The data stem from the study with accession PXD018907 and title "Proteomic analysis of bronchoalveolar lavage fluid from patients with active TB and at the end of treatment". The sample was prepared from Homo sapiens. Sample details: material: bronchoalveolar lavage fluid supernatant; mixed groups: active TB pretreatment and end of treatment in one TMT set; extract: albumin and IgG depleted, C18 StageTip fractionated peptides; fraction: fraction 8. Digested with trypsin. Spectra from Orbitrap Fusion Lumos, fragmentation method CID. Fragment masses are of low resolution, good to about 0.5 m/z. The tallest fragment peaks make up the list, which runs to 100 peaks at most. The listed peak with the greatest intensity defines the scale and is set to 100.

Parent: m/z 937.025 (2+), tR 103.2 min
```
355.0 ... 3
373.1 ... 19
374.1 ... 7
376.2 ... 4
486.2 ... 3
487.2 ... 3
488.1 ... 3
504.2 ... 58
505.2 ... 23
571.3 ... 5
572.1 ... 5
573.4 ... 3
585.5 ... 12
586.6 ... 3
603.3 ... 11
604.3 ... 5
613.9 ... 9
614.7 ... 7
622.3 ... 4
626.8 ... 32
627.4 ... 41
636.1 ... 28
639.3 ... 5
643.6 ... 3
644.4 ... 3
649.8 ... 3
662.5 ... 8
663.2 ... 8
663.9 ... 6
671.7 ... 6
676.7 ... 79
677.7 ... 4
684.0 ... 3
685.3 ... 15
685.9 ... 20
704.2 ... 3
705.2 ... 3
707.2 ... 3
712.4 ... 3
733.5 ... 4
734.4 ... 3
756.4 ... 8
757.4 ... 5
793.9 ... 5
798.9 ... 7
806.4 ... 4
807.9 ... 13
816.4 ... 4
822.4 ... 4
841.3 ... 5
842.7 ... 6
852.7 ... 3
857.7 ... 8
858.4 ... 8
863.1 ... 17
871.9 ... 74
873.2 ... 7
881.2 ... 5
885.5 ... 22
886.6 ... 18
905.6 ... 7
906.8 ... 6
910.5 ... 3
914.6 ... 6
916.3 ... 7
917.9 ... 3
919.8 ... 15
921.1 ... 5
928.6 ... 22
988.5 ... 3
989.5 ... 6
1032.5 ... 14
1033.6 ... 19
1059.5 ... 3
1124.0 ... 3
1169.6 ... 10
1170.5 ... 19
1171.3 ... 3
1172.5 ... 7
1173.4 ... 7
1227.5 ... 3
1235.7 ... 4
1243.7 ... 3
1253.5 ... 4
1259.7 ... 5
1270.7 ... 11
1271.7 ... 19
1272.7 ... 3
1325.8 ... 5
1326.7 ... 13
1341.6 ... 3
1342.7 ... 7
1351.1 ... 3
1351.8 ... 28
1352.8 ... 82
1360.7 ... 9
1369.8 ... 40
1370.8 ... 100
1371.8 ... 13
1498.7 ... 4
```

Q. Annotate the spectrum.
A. 504.2 is y4, 603.3 is y5, 841.3 is y7, 988.5 is y8, 756.4 is b5, 885.5 is b6, 1032.5 is b7, 1169.6 is b8, 1270.7 is b9, 636.1 is b9^2, 1369.8 is b10, 685.3 is b10^2, 871.9 is b13^2, 1253.5 is b9-NH3, 1351.8 is b10-H2O, 585.5 is b8^2 or y5-H2O, 505.2 is y4 iso1, 604.3 is y5 iso1, 757.4 is b5 iso1

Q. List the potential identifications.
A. [TMT6plex]-TLQALEFHTVPFQL
Confidence in the match: confident

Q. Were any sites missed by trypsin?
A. No missed sites.

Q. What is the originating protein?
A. Galectin-3-binding protein (LGALS3BP, Q08380), residues 377 to 390.